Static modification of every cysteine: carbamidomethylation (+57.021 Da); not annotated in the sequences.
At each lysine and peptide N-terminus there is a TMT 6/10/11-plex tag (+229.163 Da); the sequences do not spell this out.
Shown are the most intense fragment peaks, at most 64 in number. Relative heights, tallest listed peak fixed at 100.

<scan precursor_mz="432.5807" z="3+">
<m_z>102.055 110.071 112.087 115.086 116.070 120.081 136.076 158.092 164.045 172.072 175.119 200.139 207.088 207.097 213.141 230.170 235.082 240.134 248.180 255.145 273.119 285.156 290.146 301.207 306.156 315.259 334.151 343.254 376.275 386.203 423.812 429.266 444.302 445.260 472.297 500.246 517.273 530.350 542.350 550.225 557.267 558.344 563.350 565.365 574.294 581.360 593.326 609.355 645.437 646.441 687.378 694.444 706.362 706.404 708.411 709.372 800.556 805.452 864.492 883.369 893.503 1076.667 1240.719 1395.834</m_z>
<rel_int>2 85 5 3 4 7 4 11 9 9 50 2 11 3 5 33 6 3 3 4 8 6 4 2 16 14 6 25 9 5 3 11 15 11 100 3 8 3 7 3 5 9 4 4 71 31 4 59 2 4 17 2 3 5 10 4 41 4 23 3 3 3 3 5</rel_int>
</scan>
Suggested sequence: IEHIGNLDR
Confidence in the match: 99%
PTMs: only the fixed ones; Share of listed intensity explained: 68%; Bonds covered: 8 of 8; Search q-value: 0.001; Observed mass: 1294.720 Da
Peak annotations: imm. E 102.055, imm. H 110.071, imm. R-NH3 112.087, y_1-NH3 158.092, int(GN) 172.072, y_1 175.119, intact tag 230.170, y_2-NH3 273.119, int(IGN) 285.156, y_2 290.146, a_1 315.259, b_1 343.254, y_3-NH3 386.203, a_2 444.302, b_2 472.297, y_4-NH3 500.246, y_4 517.273, y_5-NH3 557.267, y_5 574.294, a_3 581.360, b_3 609.355, y_6 687.378, b_6 893.503

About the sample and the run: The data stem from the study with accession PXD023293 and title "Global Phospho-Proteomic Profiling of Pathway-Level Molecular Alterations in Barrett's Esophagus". The sample analysed here came from Homo sapiens. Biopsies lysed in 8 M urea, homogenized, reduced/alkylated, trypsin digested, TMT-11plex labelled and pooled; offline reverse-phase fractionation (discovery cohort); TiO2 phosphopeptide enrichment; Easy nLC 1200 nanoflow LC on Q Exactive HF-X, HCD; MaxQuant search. Conditions of this sample: material: esophageal biopsy; multiplexed: Barrett's esophagus, paired adjacent normal and non-Barrett's control biopsies. Digested with trypsin. Analysis was carried out on Q Exactive HF-X. Processing: isotope clusters collapsed and converted to charge 1; other peaks left as measured.